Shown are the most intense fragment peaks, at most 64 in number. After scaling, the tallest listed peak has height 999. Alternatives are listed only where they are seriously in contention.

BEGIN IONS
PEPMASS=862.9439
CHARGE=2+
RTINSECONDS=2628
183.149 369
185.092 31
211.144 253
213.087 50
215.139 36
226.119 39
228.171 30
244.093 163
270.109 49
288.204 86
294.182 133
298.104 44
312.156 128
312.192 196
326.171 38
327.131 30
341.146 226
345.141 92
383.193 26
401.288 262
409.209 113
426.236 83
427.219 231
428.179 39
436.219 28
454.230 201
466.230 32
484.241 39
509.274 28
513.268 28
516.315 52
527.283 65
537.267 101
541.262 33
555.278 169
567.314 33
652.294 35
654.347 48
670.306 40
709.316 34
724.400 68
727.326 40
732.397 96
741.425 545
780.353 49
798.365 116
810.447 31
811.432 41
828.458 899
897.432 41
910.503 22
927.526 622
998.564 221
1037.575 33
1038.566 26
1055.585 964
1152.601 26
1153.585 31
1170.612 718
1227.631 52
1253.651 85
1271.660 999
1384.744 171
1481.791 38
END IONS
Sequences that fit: {"AGDPLTDGAVSPQDILR": "99%"}
Formula: C73H121N21O27
Bond coverage: 12 of 16
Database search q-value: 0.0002
Species: Chlorobaculum tepidum
Precursor neutral mass: 1723.873 Da
Order not shown by the fragments: A1-D3, P12-Q13, L16-R17
Fragment annotation: y12 1271.660 | y10 1055.585 | y7 828.458 | y11 1170.612 | y8 927.526 | y6 741.425 | int PL-CO 183.149 | y3 401.288 | int PL 211.144 | int DPLT 427.219 | b4 341.146 | y9 998.564 | b5 454.230 | int PLT 312.192 | y13 1384.744 | b6 555.278 | b3 244.093 | int PLT-H2O 294.182 | b9 798.365 | b6-H2O 537.267 | y14-H2O++ 732.397 | int TDGA 345.141 | y2 288.204 | y12-H2O 1253.651 | a5 426.236 | y6-NH3 724.400 | a6 527.283 | y4 516.315 | int DP 213.087 | int GDP 270.109 | b9-H2O 780.353 | y7-NH3 811.432 | b10 897.432 | b8 727.326 | b7 670.306 | int SPQD 428.179 | int PQ 226.119 | int PLTDG 484.241 | y14 1481.791 | int DPL 326.171 | int LT 215.139 | b7-H2O 652.294 | b8-H2O 709.316 | int PQDIL 567.314 | y10-H2O 1037.575 | y7-H2O 810.447 | int SP 185.092 | y11-NH3 1153.585 | b5-H2O 436.219 | int GDPL 383.193 | y10-NH3 1038.566 | y11-H2O 1152.601 | y8-NH3 910.503

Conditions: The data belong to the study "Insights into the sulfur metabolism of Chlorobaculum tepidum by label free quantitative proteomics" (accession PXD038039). Taxon: Chlorobaculum tepidum TLS. Recorded for this sample: material: extracellular sulfur globules; time: 40 hours post incubation. The enzyme used for digestion was trypsin. Peptide fragmentation: HCD.